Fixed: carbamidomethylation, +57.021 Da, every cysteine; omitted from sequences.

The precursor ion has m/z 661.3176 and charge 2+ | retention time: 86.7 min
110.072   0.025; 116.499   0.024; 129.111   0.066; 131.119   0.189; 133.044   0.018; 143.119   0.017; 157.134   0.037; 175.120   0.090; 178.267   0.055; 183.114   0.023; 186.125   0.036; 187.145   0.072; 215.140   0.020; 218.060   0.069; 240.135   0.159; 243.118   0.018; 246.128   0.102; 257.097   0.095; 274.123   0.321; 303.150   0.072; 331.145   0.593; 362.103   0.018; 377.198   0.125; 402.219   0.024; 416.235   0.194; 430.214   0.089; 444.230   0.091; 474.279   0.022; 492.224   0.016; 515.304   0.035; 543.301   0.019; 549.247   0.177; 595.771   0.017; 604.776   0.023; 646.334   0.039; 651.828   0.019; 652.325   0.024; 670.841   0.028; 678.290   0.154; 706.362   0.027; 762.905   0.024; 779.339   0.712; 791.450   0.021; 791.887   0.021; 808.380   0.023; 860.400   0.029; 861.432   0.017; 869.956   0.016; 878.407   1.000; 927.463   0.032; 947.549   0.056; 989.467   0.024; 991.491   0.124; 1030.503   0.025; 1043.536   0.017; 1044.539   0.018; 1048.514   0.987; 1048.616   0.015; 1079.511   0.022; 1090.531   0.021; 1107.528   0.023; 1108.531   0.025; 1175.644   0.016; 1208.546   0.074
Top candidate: LCGIVTEGDMAR
Estimated probability: 99%
Alternative assignments: none found
Backbone bonds with an ion: 10 of 11; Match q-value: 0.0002; Stretches of unproven order: M10-A11
Identified fragments: {"immonium C(cam)": 133.044, "y1": 175.120, "int. CG": 218.060, "a2": 246.128, "b2": 274.123, "a3": 303.150, "b3": 331.145, "y3": 377.198, "a4": 416.235, "int. CGIV": 430.214, "b4": 444.230, "y4": 492.224, "a5": 515.304, "b5": 543.301, "y5": 549.247, "y11-H2O^2+": 595.771, "y11^2+": 604.776, "y6": 678.290, "y7": 779.339, "y8-H2O": 860.400, "y8": 878.407, "y9": 991.491, "y10-H2O": 1030.503, "y10": 1048.514, "y11": 1208.546}

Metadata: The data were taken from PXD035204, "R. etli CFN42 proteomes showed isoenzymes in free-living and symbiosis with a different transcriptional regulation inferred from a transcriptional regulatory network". Species sampled: Rhizobium etli CFN 42. Sample details: strain: CFN42; material: bacteroids from root nodules; setting: symbiosis with Phaseolus vulgaris; time: 18 days post-inoculation. Proteolysis: trypsin. Setup: LTQ, HCD.